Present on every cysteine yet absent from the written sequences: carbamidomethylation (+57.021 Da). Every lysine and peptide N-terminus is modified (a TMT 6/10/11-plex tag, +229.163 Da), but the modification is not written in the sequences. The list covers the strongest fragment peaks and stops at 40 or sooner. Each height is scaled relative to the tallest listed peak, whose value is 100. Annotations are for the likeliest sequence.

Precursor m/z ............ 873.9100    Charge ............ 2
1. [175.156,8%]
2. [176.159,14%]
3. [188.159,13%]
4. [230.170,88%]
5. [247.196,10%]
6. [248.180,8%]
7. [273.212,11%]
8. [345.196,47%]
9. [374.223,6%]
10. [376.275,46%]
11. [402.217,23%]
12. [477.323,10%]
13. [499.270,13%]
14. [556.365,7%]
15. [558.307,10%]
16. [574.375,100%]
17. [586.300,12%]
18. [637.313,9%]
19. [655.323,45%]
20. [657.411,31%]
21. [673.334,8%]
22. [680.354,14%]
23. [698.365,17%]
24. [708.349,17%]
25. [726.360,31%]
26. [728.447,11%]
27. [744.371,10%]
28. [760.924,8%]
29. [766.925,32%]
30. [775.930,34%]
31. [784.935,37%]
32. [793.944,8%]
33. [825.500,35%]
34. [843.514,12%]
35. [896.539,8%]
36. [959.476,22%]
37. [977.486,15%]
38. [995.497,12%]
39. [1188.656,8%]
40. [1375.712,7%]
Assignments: 574.375 is y3; 230.170 is whole tag; 345.196 is b1; 376.275 is y1; 655.323 is b5-H3PO4; 825.500 is y6-H3PO4; 726.360 is b6-H3PO4; 657.411 is y4-H3PO4; 402.217 is b2; 977.486 is y7-NH3; 499.270 is b3; 586.300 is b4; 728.447 is y5-H3PO4; 477.323 is y2; 558.307 is a4; 896.539 is y7-H3PO4; 556.365 is y3-H2O; 374.223 is a2
Top hit: DGPSS[+79.9663]APAT[+79.9663]PTK
P(correct): 0.95
Modifications: phosphorylation on S5 and phosphorylation on T9; Formula: C63[13C]8H119N15[15N]2O29P2; Theoretical neutral mass: 1745.8044 Da; Error: +0.6 ppm; Intensity explained: 63%; From protein: Deubiquitinating protein VCPIP1 (VCPIP1, Q96JH7); Position in protein: 753-764

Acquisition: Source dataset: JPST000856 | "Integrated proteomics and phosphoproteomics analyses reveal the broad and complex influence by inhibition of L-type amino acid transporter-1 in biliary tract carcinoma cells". Sample organism: Homo sapiens. Sample conditions: strain: KKU-213; material: biliary tract cancer cells; extract: IMAC phosphopeptide enrichment. Digestion of the proteins employed trypsin. The instrument was Q Exactive.